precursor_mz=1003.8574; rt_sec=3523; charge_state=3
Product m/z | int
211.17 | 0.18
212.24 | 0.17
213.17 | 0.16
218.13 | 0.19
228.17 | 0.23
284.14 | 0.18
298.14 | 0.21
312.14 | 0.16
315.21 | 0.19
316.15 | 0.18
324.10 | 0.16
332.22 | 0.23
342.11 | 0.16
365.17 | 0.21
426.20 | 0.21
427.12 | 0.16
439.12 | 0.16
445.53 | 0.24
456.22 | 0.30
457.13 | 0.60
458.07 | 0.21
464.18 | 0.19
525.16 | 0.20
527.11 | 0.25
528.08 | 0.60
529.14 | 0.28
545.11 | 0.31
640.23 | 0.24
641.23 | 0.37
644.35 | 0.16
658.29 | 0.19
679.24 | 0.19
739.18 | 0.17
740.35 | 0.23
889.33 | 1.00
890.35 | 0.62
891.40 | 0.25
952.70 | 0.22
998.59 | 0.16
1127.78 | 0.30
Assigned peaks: 218.13 = y2, 365.17 = y3, 464.18 = y4, 679.24 = y6, 889.33 = y8, 952.70 = y17++, 545.11 = b5, 658.29 = b6, 342.11 = b3-NH3, 457.13 = b4-NH3, 527.11 = b5-H2O, 528.08 = b5-NH3, 640.23 = b6-H2O, 641.23 = b6-NH3, 740.35 = b7-NH3, 458.07 = b4-NH3 13C, 529.14 = b5-NH3 13C, 890.35 = y8 13C
Best candidate: QTEDAIVYSVKPLTDAEM[+15.9949]LPLSQVFAK 0.90
Modifications: oxidation on M18
Intensity explained: 58%
Backbone bonds with an ion: 8 of 26
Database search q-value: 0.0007
Source protein: ATP synthase subunit delta (atpH, P37811)
Position in protein: 105-131
Taxon: Bacillus subtilis
Order taken from the database: Q1-A5, V7-V10, K11-L19, P20-L21, S22-Q23, A26-K27

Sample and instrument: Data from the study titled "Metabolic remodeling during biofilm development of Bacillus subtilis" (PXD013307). The sample material stems from Bacillus subtilis subsp. subtilis NCIB 3610 = ATCC 6051 = DSM 10. Conditions of this sample: strain: NCIB 3610; material: pellicle biofilm cells; time: 28 h. The digesting enzyme was trypsin. Dissociation method: HCD. The fragment scans are low resolution (about ±0.5 m/z).